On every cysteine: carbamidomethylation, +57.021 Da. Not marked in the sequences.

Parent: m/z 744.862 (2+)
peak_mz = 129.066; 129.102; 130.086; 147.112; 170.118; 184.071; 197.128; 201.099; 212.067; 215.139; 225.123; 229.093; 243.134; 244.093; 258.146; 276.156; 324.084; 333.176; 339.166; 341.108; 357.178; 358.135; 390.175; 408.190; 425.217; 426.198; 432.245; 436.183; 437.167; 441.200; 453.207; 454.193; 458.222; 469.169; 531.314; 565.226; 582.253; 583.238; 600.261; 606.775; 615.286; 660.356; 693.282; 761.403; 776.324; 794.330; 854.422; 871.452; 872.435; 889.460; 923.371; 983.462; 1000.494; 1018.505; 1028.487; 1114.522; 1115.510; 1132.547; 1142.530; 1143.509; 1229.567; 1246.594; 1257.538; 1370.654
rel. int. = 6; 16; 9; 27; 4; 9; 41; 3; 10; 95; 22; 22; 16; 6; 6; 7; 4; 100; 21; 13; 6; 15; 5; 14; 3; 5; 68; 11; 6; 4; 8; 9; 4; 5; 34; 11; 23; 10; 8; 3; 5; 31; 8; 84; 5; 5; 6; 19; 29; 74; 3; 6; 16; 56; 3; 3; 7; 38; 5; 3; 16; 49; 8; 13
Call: EINNEQTEVVGEK (confidence 99%)
Calculated mass: 1487.7104 Da
Matched intensity: 80%
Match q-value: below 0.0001
From protein: Uncharacterized protein (SMACR_04551, A0A8S8ZME2)
Protein positions: 110-122
Precursor neutral mass: 1487.709 Da
Marked peaks:
y1: 147.112
y2: 276.156
y3: 333.176
y4: 432.245
y5: 531.314
y6: 660.356
y7: 761.403
y8: 889.460
y9: 1018.505
y10: 1132.547
y11: 1246.594
b2: 243.134
b3: 357.178
b5: 600.261
y1-H2O: 129.102
y1-NH3: 130.086
y2-H2O: 258.146
y8-H2O: 871.452
y8-NH3: 872.435
y9-H2O: 1000.494
y11-NH3: 1229.567
y11-NH3++: 615.286
b2-H2O: 225.123
b3-H2O: 339.166
b4-H2O: 453.207
b4-NH3: 454.193
b5-H2O: 582.253
b5-NH3: 583.238
a2: 215.139
internal NN-CO: 201.099
internal NN: 229.093
internal NE: 244.093
internal NNE: 358.135
internal QTEV: 458.222

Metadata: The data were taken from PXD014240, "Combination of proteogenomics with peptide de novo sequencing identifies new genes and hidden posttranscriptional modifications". This sample is of Sordaria macrospora origin. Sample conditions: strain: R19027 (wild type); genotype: wild type; genome: PRJNA391581; material: mycelium; time: 7 days; medium: BMM liquid medium; method: trypsin digestion, pH 8. Digestion was done with trypsin.